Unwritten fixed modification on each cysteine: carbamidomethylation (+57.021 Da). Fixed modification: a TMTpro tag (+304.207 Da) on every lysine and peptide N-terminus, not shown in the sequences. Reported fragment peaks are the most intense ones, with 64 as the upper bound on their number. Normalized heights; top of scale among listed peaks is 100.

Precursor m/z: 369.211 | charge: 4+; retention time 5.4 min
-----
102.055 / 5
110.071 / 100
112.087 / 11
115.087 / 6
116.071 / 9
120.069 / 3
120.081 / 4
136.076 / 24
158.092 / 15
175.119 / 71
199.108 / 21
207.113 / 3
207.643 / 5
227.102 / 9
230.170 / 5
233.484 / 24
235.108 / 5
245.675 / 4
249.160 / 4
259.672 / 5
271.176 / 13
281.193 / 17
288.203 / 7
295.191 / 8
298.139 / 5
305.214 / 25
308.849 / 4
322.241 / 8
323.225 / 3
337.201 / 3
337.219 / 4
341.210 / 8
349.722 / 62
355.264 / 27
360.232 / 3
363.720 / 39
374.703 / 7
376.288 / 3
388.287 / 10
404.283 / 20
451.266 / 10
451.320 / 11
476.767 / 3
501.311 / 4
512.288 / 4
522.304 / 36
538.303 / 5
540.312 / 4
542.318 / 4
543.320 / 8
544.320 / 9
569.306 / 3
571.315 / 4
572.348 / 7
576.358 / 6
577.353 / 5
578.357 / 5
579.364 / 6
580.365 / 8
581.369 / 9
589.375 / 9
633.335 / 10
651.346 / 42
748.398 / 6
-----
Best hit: RGAHPEAYLR
Match confidence: firm
Other possibilities: n/a
Elemental formula: C59[13C]7H105N19[15N]2O17 | Monoisotopic mass: 1472.8173 Da | Bond coverage: 8 of 9 | Protein: N-acetylglucosamine-6-phosphate deacetylase (Amdhd2, Q8JZV7) | Residues the ladder does not order: R1-G2
What each peak is: 102.06: imm. E; 110.07: imm. H; 112.09: imm. R-NH3; 136.08: imm. Y; 158.09: y1-NH3; 175.12: y1; 199.11: internal PE-CO; 207.11: internal AY-CO; 227.10: internal PE; 235.11: internal AY; 259.67: b2++; 271.18: y2-NH3; 288.20: y2; 295.19: b3++; 298.14: internal PEA; 305.21: intact tag; 363.72: b4++; 374.70: y6++; 451.27: y3; 476.77: b6++; 501.31: b2-NH3; 512.29: b7++; 522.30: y4; 572.35: b3-NH3; 589.38: b3; 633.34: y5-H2O; 651.35: y5; 748.40: y6

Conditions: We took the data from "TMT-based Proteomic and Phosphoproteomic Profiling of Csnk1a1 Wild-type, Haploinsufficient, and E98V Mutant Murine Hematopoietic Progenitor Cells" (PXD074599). The sample originates from Mus musculus. The study profiles the proteome and phosphoproteome of murine hematopoietic progenitor cells carrying different Csnk1a1 genotypes: wild type, heterozygous floxed, Cre-excised haploinsufficient (modelling del(5q) MDS) and the E98V point mutant. All genotypes were multiplexed with TMTpro 16-plex labelling, and the pooled peptides were high-pH fractionated, with phosphopeptides enriched for the phosphoproteome. Sample conditions: material: hematopoietic progenitor cells; extract: total proteome; mixed genotypes: Csnk1a1 wild type, heterozygous floxed, haploinsufficient, E98V mutant; fraction: 28. Digestion protease: trypsin. Measured on Orbitrap Exploris 480 (HCD).